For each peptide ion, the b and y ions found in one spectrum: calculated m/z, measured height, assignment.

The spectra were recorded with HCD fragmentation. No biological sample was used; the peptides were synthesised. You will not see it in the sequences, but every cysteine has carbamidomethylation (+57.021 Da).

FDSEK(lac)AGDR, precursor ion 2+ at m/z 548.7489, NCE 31
175.119 49 y1
263.103 52 b2
290.146 14 y2
309.664 7 y5 2+
347.167 35 y3
350.135 14 b3
374.185 5 y6 2+
404.180 1 b7 2+
417.701 4 y7 2+
418.204 85 y4
461.693 2 b8 2+
475.215 3 y8 2+
479.177 2 b4
618.321 63 y5
679.293 2 b5
747.363 31 y6
750.330 1 b6
834.395 100 y7
949.422 69 y8

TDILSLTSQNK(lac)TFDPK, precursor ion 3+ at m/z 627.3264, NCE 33
147.113 56 y1
217.082 21 b2
244.166 7 y2
330.166 100 b3
443.250 51 b4
530.282 31 b5
643.366 9 b6
719.365 37 y12 2+
775.907 49 y13 2+
831.446 14 b8
1437.722 9 y12

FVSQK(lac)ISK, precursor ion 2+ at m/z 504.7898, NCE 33
147.113 19 y1
234.145 17 y2
247.144 17 b2
347.229 10 y3
547.345 14 y4
675.404 5 y5
762.436 100 y6
861.504 14 y7

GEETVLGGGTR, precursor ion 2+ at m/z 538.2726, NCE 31
175.119 46 y1
187.071 55 b2
280.661 1 y6 2+
316.114 10 b3
333.188 2 y3
390.210 14 y4
417.162 11 b4
447.231 90 y5
516.230 6 b5
560.315 100 y6
629.314 2 b6
659.383 19 y7
686.336 1 b7
760.431 31 y8
889.474 15 y9